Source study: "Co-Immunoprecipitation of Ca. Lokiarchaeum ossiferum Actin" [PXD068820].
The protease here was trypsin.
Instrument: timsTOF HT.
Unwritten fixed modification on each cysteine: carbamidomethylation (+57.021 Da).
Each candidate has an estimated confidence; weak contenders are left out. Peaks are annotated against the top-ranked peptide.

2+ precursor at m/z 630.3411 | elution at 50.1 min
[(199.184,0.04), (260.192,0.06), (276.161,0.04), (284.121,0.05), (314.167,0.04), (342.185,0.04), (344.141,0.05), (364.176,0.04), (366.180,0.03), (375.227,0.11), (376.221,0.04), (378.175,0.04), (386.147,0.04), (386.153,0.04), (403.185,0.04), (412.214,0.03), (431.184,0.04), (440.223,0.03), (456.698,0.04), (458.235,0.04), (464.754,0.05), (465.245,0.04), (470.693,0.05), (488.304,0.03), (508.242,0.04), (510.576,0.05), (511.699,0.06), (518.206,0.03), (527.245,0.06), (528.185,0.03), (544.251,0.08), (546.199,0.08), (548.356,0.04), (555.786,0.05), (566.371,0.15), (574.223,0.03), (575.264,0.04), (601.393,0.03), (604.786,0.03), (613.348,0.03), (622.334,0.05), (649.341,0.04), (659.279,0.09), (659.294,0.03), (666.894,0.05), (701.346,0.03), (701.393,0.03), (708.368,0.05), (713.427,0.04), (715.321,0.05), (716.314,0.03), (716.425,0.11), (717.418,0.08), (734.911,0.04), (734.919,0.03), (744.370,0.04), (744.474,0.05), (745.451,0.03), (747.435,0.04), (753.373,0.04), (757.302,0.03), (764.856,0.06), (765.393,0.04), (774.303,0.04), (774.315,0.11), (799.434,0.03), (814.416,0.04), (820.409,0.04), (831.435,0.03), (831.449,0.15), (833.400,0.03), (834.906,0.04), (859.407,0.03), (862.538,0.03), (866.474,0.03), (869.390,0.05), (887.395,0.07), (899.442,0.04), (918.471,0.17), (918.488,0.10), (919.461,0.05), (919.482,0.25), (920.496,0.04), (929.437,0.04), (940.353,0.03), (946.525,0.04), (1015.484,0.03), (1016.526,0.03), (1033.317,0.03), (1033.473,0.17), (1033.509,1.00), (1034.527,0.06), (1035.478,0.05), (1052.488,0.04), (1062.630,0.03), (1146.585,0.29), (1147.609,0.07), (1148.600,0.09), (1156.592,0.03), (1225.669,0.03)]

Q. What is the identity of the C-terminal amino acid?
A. Residue: lysine (K).

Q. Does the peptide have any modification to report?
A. None to report.

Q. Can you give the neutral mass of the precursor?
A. The m/z less the proton mass (1.00728), all multiplied by 2, is 1258.668 Da.

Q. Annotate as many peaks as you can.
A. y2 = 260.192; y3 = 375.227; y4 = 488.304; y5 = 601.393; y6 = 716.425; y7 = 831.449; y8 = 918.471; y9 = 1033.509; y10 = 1146.585; b5 = 544.251; b6 = 659.294; y7-NH3 = 814.416; y9-H2O = 1015.484; y9-H2O²⁺ = 508.242; a2 = 199.184

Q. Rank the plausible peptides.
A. ILDSDDLLDIK
Confidence: 99%
Could also be: nothing close

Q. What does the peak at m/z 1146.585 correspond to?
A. The ion observed at m/z 1146.585 is y10. It represents the last 10 residues (LDSDDLLDIK), charge 1+.

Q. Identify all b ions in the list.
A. b5 and b6.